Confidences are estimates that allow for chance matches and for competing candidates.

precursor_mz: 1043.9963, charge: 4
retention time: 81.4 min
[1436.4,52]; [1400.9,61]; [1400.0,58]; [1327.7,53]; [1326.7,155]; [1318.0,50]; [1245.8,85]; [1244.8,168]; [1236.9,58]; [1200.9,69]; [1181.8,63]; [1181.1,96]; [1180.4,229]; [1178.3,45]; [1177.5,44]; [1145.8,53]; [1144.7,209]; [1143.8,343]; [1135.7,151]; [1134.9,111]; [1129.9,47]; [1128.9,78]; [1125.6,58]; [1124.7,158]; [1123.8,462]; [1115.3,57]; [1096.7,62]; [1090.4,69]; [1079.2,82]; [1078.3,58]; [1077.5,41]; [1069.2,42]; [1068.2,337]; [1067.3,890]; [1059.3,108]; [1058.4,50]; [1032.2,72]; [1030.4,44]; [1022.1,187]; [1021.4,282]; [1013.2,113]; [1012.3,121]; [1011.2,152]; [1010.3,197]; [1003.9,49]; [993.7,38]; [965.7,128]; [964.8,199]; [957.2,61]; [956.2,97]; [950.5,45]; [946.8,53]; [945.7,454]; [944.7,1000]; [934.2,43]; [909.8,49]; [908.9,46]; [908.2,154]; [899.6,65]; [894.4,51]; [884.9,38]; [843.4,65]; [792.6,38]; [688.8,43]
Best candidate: ADNN[Deamidated]FNKEQQNAFYEILNMPNLNEEQRN[Deamidated]GFIQSLK
Confidence: 10%
Other candidates: ADN[Deamidated]NFNKEQQNAFYEILNMPNLNEEQRN[Deamidated]GFIQSLK (prob. 10%); ADNNFN[Deamidated]KEQQNAFYEILNMPNLNEEQRN[Deamidated]GFIQSLK (prob. 10%); ADNNFNKEQQN[Deamidated]AFYEILNMPNLNEEQRN[Deamidated]GFIQSLK (prob. 5%)
The site of the modification is ambiguous.
Measured neutral mass: 4171.956 Da
Peak identities under the best match: y7 (792.6), b15^2 (908.2), y16^2 (944.7), b16^2 (964.8), y17^2 (1010.3), b17^2 (1021.4), y18^2 (1067.3), y19^2 or y28^3 (1123.8), b19-NH3^2 or b19-H2O^2 (1134.9), b19^2 (1143.8), y20^2 (1180.4), y21^2 (1244.8)

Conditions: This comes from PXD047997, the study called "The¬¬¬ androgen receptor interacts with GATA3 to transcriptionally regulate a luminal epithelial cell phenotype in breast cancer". Sample origin: Homo sapiens. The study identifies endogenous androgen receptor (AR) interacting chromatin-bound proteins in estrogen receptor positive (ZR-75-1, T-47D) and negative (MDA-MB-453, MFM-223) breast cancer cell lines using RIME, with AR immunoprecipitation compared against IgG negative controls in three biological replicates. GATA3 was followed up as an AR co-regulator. Sample details: material: breast cancer cell line chromatin; extract: chromatin immunoprecipitation (RIME). The protease used was trypsin. Fragment spectra were generated by CID and measured on LTQ Orbitrap Velos. The fragment scans are low resolution (about ±0.5 m/z).